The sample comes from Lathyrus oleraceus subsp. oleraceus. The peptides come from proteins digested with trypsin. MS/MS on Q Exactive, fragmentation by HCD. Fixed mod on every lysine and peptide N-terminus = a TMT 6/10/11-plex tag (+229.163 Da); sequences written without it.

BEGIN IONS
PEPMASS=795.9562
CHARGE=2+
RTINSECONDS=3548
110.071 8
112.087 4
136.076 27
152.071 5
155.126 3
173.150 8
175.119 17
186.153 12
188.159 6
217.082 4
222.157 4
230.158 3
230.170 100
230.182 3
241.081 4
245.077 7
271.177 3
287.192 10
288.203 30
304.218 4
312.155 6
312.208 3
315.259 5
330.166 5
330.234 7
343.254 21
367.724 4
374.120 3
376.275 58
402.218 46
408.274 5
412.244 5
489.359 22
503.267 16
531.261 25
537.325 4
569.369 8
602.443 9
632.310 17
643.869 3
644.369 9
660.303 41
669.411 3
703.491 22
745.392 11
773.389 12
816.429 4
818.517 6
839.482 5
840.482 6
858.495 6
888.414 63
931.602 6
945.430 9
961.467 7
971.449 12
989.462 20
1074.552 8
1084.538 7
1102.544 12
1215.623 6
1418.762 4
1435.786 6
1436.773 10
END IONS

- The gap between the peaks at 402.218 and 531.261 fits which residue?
  The interval measures 129.043 and matches glutamate (E), residue mass 129.043.

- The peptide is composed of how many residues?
  It has 10 residues.

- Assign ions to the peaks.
  376.275 [y1], 489.359 [y2], 602.443 [y3], 703.491 [y4], 818.517 [y5], 931.602 [y6], 287.192 [b1], 402.218 [b2], 531.261 [b3], 660.303 [b4], 773.389 [b5], 888.414 [b6], 989.462 [b7], 1102.544 [b8], 1215.623 [b9], 971.449 [b7-H2O], 1084.538 [b8-H2O], 503.267 [a3], 632.310 [a4], 745.392 [a5], 961.467 [a7], 1074.552 [a8], 217.082 [internal DT], 245.077 [internal DE], 312.155 [internal LDT-H2O], 330.166 [internal LDT], 374.120 [internal DEE], 230.170 [whole tag]

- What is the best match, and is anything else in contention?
  1. GDEELDTLIK [99%]